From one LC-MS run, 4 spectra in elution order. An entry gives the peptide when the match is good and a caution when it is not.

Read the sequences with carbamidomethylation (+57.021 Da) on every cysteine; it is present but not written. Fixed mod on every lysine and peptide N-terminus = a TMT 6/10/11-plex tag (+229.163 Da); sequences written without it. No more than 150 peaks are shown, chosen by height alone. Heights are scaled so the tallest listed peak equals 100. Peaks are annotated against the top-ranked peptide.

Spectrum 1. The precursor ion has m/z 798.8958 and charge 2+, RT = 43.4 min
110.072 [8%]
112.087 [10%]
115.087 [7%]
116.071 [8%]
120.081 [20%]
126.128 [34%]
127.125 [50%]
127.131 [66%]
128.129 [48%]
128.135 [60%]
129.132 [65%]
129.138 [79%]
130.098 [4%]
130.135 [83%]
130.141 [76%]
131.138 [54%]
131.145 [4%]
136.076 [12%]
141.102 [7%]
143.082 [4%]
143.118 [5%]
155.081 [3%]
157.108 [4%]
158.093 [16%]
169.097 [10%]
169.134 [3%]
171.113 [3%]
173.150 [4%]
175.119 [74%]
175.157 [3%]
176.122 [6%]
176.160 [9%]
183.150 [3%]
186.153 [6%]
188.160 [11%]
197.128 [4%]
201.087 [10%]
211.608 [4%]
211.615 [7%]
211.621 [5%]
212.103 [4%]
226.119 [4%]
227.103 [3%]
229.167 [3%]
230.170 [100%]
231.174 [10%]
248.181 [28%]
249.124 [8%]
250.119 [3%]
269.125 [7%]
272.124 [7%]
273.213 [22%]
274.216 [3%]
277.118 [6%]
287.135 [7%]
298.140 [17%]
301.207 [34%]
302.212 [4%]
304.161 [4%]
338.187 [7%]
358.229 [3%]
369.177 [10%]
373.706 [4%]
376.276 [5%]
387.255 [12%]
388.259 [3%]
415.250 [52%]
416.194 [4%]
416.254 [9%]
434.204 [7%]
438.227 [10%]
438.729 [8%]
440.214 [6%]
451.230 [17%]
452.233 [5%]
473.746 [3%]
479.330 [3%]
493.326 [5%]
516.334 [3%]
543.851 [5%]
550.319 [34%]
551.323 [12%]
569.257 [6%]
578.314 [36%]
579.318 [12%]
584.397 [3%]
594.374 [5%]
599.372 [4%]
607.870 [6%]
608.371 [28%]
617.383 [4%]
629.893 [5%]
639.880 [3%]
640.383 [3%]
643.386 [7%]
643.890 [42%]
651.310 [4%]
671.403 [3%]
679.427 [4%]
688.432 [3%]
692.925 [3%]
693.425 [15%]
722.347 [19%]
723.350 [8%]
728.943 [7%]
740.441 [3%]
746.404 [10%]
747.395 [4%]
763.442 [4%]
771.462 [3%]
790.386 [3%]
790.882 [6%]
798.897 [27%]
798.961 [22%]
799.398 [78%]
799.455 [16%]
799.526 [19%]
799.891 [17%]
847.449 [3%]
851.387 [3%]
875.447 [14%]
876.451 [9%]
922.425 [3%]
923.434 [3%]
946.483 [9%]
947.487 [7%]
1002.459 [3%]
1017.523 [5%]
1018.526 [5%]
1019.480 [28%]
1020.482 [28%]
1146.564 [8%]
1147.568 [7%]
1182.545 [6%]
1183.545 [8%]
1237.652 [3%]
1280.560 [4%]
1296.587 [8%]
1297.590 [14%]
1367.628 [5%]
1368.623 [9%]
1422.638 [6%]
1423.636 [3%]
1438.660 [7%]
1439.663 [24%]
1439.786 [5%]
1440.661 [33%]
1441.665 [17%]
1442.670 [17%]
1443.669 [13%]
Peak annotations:
175.119: y1
304.161: y2
451.230: y3
651.310: y5
722.347: y6
851.387: y7
922.425: y8
1019.480: y9
1182.545: y10
1296.587: y11
301.207: b1
415.250: b2
578.314: b3
746.404: b5
875.447: b6
946.483: b7
1017.523: b8
1146.564: b9
157.108: y1-H2O
158.093: y1-NH3
287.135: y2-NH3
434.204: y3-NH3
1002.459: y9-NH3
273.213: a1
387.255: a2
550.319: a3
847.449: a6
790.386: prec-NH3²⁺
798.897: prec²⁺
115.087: internal AA-CO
141.102: internal PA-CO
143.082: internal AA
169.097: internal PA
201.087: internal AE
249.124: internal EF-CO
272.124: internal AEA
277.118: internal EF
298.140: internal PAE
369.177: internal PAEA
440.214: internal PAEAA
569.257: internal PAEAAE
112.087: Imm-R-NH3
120.081: Imm-F
136.076: Imm-Y
230.170: tag ion
126.128: reporter
127.125: reporter
127.131: reporter
128.129: reporter
128.135: reporter
129.132: reporter
129.138: reporter
130.135: reporter
130.141: reporter
131.138: reporter
131.145: reporter
176.122: y1 iso1
231.174: tag ion iso1
274.216: a1 iso1
302.212: b1 iso1
388.259: a2 iso1
416.254: b2 iso1
452.233: y3 iso1
551.323: a3 iso1
579.318: b3 iso1
723.350: y6 iso1
790.882: prec-NH3²⁺ iso1
876.451: b6 iso1
923.434: y8 iso1
947.487: b7 iso1
1018.526: b8 iso1
1020.482: y9 iso1
1147.568: b9 iso1
1183.545: y10 iso1
Candidate: ANYPAEAAEFER (secure)
Chemical formula: C68[13C]4H106N17[15N]O23 | Protein's organism: Synechococcus elongatus | Precursor neutral mass: 1595.777 Da

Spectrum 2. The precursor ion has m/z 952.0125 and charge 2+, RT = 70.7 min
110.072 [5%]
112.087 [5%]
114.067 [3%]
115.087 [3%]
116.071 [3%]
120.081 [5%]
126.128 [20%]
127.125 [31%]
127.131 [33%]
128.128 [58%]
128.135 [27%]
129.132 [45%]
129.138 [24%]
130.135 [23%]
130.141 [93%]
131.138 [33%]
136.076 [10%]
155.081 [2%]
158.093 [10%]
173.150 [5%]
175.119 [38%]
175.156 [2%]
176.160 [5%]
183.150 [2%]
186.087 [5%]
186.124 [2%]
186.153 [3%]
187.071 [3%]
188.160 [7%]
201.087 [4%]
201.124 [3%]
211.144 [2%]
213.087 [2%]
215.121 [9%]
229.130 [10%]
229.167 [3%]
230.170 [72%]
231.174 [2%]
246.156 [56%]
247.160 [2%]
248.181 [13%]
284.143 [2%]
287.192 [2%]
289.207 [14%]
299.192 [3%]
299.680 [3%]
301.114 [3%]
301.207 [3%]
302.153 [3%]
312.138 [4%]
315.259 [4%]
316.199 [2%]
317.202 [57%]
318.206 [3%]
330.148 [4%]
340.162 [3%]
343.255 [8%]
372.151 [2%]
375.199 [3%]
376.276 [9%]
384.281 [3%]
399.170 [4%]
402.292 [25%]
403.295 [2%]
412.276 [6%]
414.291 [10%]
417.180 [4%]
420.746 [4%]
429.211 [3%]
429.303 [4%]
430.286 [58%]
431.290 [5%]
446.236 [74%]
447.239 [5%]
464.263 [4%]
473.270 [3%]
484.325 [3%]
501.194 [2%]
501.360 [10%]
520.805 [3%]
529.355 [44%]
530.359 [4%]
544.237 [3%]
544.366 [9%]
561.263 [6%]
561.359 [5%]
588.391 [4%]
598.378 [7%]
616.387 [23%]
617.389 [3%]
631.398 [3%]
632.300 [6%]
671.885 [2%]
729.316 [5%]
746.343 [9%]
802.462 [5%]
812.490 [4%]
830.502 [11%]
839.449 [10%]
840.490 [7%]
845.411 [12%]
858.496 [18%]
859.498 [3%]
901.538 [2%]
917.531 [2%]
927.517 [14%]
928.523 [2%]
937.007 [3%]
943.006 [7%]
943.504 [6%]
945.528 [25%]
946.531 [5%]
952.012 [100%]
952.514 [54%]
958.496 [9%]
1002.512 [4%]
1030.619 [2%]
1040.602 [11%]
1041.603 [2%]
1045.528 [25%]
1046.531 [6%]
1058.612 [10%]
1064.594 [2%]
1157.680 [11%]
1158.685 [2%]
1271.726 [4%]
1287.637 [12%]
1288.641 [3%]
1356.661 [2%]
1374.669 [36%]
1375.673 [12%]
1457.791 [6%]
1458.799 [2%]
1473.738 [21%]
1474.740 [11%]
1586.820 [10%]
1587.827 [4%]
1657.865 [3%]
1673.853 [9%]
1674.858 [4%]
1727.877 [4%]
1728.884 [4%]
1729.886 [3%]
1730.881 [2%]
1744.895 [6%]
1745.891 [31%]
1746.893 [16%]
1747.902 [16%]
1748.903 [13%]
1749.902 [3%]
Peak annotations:
175.119: y1
246.156: y2
317.202: b1
1586.820: b12
1657.865: b13
158.093: y1-NH3
229.130: y2-NH3
289.207: a1
943.006: prec-H2O²⁺
952.012: prec²⁺
112.087: Imm-R-NH3
136.076: Imm-Y
230.170: tag ion
126.128: reporter
127.125: reporter
127.131: reporter
128.128: reporter
128.135: reporter
129.132: reporter
129.138: reporter
130.135: reporter
130.141: reporter
131.138: reporter
231.174: tag ion iso1
247.160: y2 iso1
318.206: b1 iso1
943.504: prec-H2O²⁺ iso1
952.514: prec²⁺ iso1
1587.827: b12 iso1
Candidate: SQPWAIVAYPM[Oxidation]PAAR (uncertain)
Precursor neutral mass: 1902.010 Da
Likely also present: LAFYDYVGNSPAK, 2+, precursor 952.02. Ions: y1 376.276, b2 414.291, y3 544.366, b3 561.359, y4 631.398, y6 802.462, b5 839.449, b6 1002.512, y8 1064.594

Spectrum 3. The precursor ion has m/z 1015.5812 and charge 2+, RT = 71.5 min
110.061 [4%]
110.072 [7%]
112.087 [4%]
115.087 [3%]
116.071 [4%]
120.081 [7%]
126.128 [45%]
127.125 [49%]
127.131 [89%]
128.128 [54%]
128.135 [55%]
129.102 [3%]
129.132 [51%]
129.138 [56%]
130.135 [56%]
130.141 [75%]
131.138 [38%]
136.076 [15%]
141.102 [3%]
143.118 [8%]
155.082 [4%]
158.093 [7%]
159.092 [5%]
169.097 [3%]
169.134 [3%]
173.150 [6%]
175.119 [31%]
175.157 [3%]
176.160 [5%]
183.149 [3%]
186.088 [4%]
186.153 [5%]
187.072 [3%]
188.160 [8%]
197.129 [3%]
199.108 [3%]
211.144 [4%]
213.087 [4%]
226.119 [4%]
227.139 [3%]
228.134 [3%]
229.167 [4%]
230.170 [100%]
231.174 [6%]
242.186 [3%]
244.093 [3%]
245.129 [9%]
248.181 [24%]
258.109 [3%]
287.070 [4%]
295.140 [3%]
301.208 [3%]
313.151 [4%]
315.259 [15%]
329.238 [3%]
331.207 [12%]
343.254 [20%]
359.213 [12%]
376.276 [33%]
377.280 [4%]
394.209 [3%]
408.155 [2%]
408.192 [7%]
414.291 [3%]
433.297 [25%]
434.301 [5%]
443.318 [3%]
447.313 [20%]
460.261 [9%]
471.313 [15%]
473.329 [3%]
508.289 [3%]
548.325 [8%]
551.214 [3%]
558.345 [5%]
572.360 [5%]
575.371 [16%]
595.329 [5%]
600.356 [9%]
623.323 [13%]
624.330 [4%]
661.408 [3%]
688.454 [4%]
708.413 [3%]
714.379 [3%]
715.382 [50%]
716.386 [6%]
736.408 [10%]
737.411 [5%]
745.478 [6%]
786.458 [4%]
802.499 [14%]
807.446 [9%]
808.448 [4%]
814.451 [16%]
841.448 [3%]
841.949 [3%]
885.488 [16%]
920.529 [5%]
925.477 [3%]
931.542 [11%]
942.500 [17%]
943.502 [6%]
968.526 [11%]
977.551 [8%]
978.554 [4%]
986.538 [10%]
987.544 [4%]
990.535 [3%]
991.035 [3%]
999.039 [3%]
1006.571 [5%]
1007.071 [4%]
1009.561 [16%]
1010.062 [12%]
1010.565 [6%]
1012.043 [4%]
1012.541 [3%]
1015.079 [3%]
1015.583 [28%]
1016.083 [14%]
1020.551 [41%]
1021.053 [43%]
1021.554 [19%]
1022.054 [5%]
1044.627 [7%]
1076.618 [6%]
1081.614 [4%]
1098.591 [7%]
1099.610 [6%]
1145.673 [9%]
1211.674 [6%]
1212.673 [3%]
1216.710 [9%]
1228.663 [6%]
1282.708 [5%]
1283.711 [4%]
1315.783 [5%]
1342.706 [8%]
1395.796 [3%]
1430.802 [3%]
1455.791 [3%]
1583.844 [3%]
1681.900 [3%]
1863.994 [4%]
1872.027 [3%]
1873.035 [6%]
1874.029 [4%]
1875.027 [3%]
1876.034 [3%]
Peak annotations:
376.276: y1
447.313: y2
575.371: y3
688.454: y4
745.478: y5
802.499: y6
931.542: y7
1044.627: y8
1145.673: y9
1216.710: y10
1315.783: y11
1430.802: y12
343.254: b1
471.313: b2
600.356: b3
715.382: b4
814.451: b5
885.488: b6
986.538: b7
1099.610: b8
1228.663: b9
1342.706: b11
1455.791: b12
1583.844: b13
558.345: y3-NH3
968.526: b7-H2O
1081.614: b8-H2O
315.259: a1
443.318: a2
572.360: a3
786.458: a5
1006.571: prec-H2O²⁺
1015.583: prec²⁺
228.134: internal GGI
244.093: internal EGG
230.170: tag ion
126.128: reporter
127.125: reporter
127.131: reporter
128.128: reporter
128.135: reporter
129.132: reporter
129.138: reporter
130.135: reporter
130.141: reporter
131.138: reporter
231.174: tag ion iso1
377.280: y1 iso1
716.386: b4 iso1
987.544: b7 iso1
1007.071: prec-H2O²⁺ iso1
1016.083: prec²⁺ iso1
Candidate: LQEDVATIEGGIQAK (secure)
Chemical formula: C83[13C]8H154N20[15N]2O29 | Precursor neutral mass: 2029.148 Da

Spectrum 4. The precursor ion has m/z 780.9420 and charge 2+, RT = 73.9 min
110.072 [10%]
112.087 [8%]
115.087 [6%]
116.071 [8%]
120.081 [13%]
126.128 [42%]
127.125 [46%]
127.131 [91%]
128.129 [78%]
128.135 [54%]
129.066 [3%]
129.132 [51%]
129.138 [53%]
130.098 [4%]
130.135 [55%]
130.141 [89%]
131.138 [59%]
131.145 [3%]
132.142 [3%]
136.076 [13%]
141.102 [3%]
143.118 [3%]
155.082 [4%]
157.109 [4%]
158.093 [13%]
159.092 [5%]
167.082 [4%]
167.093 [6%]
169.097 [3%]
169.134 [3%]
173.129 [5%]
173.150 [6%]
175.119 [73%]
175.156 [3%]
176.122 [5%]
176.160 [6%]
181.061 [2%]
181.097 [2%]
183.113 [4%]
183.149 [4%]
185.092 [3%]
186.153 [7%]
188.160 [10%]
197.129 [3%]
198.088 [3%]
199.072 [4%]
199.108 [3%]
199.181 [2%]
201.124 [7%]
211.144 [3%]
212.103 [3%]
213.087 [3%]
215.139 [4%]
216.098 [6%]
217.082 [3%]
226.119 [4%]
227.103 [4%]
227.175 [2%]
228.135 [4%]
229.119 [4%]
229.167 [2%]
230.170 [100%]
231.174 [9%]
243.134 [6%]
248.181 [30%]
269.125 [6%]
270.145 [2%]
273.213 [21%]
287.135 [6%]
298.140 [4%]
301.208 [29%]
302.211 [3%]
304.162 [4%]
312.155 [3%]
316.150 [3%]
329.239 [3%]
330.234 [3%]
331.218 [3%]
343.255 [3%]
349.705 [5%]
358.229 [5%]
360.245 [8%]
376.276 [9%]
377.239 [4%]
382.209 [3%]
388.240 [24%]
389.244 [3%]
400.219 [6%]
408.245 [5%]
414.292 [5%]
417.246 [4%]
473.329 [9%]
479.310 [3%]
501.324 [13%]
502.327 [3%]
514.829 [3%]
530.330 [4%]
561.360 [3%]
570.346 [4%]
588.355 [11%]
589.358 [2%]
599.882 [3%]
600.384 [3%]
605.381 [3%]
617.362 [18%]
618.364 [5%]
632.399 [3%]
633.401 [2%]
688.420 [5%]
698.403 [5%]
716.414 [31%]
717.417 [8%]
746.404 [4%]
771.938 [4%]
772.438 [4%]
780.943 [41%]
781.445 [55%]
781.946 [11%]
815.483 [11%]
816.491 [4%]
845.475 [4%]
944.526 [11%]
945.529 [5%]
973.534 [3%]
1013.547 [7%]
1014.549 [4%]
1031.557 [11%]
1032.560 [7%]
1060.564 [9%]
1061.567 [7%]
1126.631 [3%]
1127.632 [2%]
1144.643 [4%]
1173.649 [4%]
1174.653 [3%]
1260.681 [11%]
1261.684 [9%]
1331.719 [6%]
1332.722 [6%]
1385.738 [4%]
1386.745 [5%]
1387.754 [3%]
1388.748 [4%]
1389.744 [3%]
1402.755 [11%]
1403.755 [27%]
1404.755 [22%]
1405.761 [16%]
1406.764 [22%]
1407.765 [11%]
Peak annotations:
175.119: y1
304.162: y2
417.246: y3
530.330: y4
617.362: y5
746.404: y6
845.475: y7
973.534: y8
1060.564: y9
1173.649: y10
1260.681: y11
301.208: b1
388.240: b2
501.324: b3
588.355: b4
716.414: b5
815.483: b6
944.526: b7
1031.557: b8
1144.643: b9
157.109: y1-H2O
158.093: y1-NH3
287.135: y2-NH3
400.219: y3-NH3
570.346: b4-H2O
698.403: b5-H2O
1013.547: b8-H2O
1126.631: b9-H2O
273.213: a1
360.245: a2
473.329: a3
688.420: a5
771.938: prec-H2O²⁺
772.438: prec-NH3²⁺
780.943: prec²⁺
173.129: internal SL-CO
183.113: internal SL-H2O
198.088: internal SQ-H2O
199.072: internal ES-H2O
199.181: internal LL-CO
201.124: internal SL
215.139: internal LE-CO
216.098: internal SQ
217.082: internal ES
227.175: internal LL
228.135: internal QV
229.119: internal VE
243.134: internal LE
298.140: internal VES-H2O
316.150: internal VES
112.087: Imm-R-NH3
230.170: tag ion
126.128: reporter
127.125: reporter
127.131: reporter
128.129: reporter
128.135: reporter
129.132: reporter
129.138: reporter
130.135: reporter
130.141: reporter
131.138: reporter
131.145: reporter
132.142: reporter iso1
176.122: y1 iso1
231.174: tag ion iso1
302.211: b1 iso1
389.244: b2 iso1
502.327: b3 iso1
589.358: b4 iso1
618.364: y5 iso1
717.417: b5 iso1
781.445: prec²⁺ iso1
781.946: prec²⁺ iso2
816.491: b6 iso1
945.529: b7 iso1
1014.549: b8-H2O iso1
1032.560: b8 iso1
1061.567: y9 iso1
1127.632: b9-H2O iso1
1174.653: y10 iso1
1261.684: y11 iso1
Candidate: ASLSQVESLLER (secure)
Chemical formula: C64[13C]4H118N17[15N]O23 | Protein's organism: Synechococcus elongatus | Precursor neutral mass: 1559.869 Da

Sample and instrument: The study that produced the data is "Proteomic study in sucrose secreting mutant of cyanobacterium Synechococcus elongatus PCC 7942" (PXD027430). The sample under study is from Synechococcus elongatus PCC 7942 = FACHB-805. Protein pellets digested with trypsin in ammonium bicarbonate/trifluoroethanol after TCEP/iodoacetamide; C18 StageTip cleanup; TMT labelling, pooled, SepPak cleanup; nanoLC C18 125 min gradient; Q Exactive HF-X, top-10 HCD. The enzyme used for digestion was trypsin.